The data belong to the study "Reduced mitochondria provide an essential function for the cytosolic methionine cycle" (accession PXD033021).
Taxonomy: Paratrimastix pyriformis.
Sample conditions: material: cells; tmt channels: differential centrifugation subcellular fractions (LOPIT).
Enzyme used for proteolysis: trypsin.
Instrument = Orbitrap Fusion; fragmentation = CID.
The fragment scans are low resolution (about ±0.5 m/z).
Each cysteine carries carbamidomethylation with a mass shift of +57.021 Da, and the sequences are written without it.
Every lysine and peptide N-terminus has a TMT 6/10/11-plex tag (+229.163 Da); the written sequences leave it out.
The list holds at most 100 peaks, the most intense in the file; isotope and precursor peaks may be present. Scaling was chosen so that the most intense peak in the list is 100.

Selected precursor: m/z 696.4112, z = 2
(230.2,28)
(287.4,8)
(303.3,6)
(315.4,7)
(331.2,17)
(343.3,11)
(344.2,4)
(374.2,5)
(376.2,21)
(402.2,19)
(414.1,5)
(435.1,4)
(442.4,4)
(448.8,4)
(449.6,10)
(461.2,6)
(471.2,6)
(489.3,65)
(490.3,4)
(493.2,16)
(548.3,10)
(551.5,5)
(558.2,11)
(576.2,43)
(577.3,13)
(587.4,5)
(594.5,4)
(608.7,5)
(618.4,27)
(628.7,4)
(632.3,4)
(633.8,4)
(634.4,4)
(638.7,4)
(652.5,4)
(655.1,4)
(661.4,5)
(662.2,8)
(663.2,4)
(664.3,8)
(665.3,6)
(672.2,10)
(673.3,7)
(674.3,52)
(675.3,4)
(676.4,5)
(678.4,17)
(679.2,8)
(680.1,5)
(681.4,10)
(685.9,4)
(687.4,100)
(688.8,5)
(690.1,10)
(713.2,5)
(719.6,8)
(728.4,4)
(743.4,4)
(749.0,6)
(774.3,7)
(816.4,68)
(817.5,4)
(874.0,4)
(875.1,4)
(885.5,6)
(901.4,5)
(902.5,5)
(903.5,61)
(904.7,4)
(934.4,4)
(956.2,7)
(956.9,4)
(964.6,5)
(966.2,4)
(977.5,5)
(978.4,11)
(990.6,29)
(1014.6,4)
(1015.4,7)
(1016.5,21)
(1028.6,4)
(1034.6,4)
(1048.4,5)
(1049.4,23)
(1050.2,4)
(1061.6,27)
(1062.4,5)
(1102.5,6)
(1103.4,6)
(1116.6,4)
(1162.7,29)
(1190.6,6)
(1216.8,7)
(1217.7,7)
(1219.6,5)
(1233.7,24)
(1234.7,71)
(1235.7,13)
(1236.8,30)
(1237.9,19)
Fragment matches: y1 +K = 376.2 | y3 +EL = 618.4 | y5 +PT = 816.4 | y6 +S = 903.5 | y7 +S = 990.6 | y8 +A = 1061.6 | b1 +T = 331.2 | b2 +A = 402.2 | b4 +SS = 576.2 | b8 = 1016.5 | b4-H2O = 558.2 | a2 = 374.2 | a3 = 461.2 | a4 = 548.3 | b3 or y2 = 489.3 | parent-H2O^2+ = 687.4 | b4 M+1 = 577.3 | y5 M+1 = 817.5 | y8 M+1 = 1062.4
First choice: TASSPTELK (confidence 99%)
Modifications: only the fixed ones; Molecular formula: C55[13C]8H108N12[15N]2O20; Theoretical neutral mass: 1390.8073 Da; Precursor error: +0.4 ppm; Backbone bonds with an ion: 6 of 8; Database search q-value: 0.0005; Measured neutral mass: 1390.808 Da; Stretches of unproven order: P5-T6, E7-L8